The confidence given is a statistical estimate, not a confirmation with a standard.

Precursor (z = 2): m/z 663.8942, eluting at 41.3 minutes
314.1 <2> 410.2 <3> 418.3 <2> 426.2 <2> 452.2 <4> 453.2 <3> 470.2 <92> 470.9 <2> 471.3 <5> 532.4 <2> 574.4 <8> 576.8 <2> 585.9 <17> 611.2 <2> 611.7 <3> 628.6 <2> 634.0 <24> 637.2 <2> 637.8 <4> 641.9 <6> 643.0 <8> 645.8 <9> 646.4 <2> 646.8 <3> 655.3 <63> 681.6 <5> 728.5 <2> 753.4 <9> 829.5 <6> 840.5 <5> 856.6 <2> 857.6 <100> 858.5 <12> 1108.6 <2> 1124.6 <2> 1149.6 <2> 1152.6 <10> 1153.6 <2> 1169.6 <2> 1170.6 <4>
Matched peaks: 470.2 -> y4, 753.4 -> y7, 418.3 -> b1, 574.4 -> b2, 728.5 -> b4, 857.6 -> b5, 1152.6 -> b8, 452.2 -> y4-H2O, 840.5 -> b5-NH3, 829.5 -> a5, 655.3 -> prec-H2O 2+, 858.5 -> b5 M+1, 1153.6 -> b8 M+1
Likeliest peptide: (tmtpro)-LRPGEPPTR (confidence 0.99)
Modified residues: a TMTpro tag on the N-terminus; Elemental formula: C52[13C]7H100N16[15N]2O16; Mass error: -0.1 ppm; Intensity explained: 72%; Bonds covered: 5 of 8; Organism: Streptomyces formicae; Observed mass: 1325.774 Da

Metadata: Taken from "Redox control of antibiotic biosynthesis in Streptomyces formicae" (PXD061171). Sample from Streptomyces formicae. The sample: material: whole-cell biomass; medium: SFM agar; time: 5 days growth. Protease used: trypsin. The spectra come from Orbitrap Eclipse, and fragmentation was by CID. Low-resolution MS/MS; allow 0.5 m/z on fragment masses.